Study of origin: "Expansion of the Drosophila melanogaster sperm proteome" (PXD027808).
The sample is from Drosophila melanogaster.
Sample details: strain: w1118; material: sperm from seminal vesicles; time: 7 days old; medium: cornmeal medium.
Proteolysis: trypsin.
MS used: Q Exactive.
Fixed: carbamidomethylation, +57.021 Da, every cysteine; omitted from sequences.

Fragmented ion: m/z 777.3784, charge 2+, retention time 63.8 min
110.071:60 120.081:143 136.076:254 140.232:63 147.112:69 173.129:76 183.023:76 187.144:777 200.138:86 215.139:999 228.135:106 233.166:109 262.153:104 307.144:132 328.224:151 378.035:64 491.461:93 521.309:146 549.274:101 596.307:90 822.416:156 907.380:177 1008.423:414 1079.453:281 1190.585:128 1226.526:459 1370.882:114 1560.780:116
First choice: TIIFATNDELECK (99%)
Theoretical neutral mass: 1552.7443 Da | Precursor error: -1.3 ppm | Matched intensity: 67% | Cleavages seen: 8 of 12 | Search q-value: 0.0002
Identified fragments: 147.112 (y1); 307.144 (y2); 549.274 (y4); 907.380 (y7); 1008.423 (y8); 1079.453 (y9); 1226.526 (y10); 215.139 (b2); 328.224 (b3); 187.144 (a2); 120.081 (imm. F)